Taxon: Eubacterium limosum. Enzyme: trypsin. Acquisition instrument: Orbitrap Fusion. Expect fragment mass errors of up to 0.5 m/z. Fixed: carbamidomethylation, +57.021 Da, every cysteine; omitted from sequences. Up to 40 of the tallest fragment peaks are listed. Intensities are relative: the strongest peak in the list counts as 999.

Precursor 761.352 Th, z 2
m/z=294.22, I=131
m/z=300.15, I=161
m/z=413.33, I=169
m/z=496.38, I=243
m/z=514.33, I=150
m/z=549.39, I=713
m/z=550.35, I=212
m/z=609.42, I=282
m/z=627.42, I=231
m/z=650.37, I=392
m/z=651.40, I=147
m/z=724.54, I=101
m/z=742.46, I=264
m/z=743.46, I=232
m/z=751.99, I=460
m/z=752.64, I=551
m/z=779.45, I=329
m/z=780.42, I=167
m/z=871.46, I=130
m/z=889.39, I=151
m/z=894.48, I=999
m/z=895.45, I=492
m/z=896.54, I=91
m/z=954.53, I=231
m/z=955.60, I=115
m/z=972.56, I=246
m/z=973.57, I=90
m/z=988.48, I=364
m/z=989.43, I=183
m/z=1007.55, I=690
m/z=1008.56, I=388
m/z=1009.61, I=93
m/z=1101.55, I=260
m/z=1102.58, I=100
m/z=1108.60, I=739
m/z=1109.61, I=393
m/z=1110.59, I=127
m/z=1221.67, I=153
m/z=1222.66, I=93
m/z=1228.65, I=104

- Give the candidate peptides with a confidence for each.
  YGSIIVM(ox)SDMDFK
Estimated confidence: secure, 98%

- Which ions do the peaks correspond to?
    294.22 y2
  742.46 y6
  752.64 parent-H2O^2
  871.46 y7-H2O
  889.39 y7
  954.53 a9
  988.48 y8
  989.43 y8 iso1
  1101.55 y9
  1102.58 y9 iso1
  1228.65 b11

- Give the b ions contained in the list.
  b11.

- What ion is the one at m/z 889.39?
  The peak at m/z 889.39 is y7: the last 7 residues (MSDMDFK), charge 1+.

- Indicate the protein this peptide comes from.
  Acetyl-CoA decarbonylase/synthase complex subunit gamma (acsC, A0AAC9W2C6), residues 287 to 299 (shared; other genes: 1).

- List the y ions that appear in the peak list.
  y2, y6, y7, y8 and y9.